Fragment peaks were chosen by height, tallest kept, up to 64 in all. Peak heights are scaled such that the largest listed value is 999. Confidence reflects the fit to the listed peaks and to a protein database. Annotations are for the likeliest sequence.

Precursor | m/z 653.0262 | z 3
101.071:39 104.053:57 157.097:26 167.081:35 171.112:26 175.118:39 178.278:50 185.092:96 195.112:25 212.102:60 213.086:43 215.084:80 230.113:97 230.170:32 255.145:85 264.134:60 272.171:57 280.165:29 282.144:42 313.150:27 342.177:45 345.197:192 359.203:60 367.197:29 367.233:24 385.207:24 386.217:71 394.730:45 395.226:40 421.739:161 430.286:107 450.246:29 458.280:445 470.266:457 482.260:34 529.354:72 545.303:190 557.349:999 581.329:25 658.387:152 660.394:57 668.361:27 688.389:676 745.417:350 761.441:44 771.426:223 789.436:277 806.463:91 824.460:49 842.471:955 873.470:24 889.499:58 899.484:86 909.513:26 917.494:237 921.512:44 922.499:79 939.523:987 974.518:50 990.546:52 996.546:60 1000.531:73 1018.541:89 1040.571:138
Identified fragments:
y1 +R: 175.12
y2 +P: 272.17
y3 +S: 359.20
y5 +SV: 545.30
y6 +L: 658.39
y7 +S: 745.42
y8 +P: 842.47
y8^2: 421.74
y9 +P: 939.52
y9^2: 470.27
y10 +T: 1040.57
b1 +(+229.16)-D: 345.20
b2 +I: 458.28
b3 +V: 557.35
b4 +M: 688.39
b5 +T: 789.44
b6 +Q: 917.49
b7 +T: 1018.54
y2-NH3: 255.15
y3-NH3: 342.18
y8-H2O: 824.46
y9-H2O: 921.51
y9-NH3: 922.50
b5-H2O: 771.43
b6-H2O: 899.48
b7-H2O: 1000.53
a2: 430.29
a3: 529.35
a4: 660.39
a5: 761.44
a6: 889.50
a7: 990.55
int(PS-CO): 157.10
int(PS-H2O): 167.08
int(PS): 185.09
int(PP): 195.11
int(TQ-H2O): 212.10
int(TQ): 230.11
int(PPS-H2O): 264.13
int(PPS): 282.14
int(PSLS): 385.21
int(PPSL): 395.23
int(PPSLS): 482.26
int(PPSLSV): 581.33
immonium Q: 101.07
immonium M: 104.05
tag ion: 230.17
Call: (+229.16)-DIVMTQTPPSLSVSPR
Probability: 99%
Not ruled out: nothing close
Molecular formula: C82[13C]4H146N21[15N]O27S | Precursor error: +0.7 ppm | Bonds covered: 14 of 15 | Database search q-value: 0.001

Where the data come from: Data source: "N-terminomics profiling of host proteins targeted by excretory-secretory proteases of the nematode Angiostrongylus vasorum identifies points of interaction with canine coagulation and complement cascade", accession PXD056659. Species in the dataset: Canis lupus familiaris and Angiostrongylus vasorum. Experimental condition: material: serum; health: healthy; tmt channels: Angiostrongylus vasorum ESP-treated and PBS control, 5 dogs each; extract: post-polymer N-terminal peptides (TAILS). Cleavage enzyme: trypsin. Fragmentation by HCD; spectra measured on Orbitrap Fusion Lumos.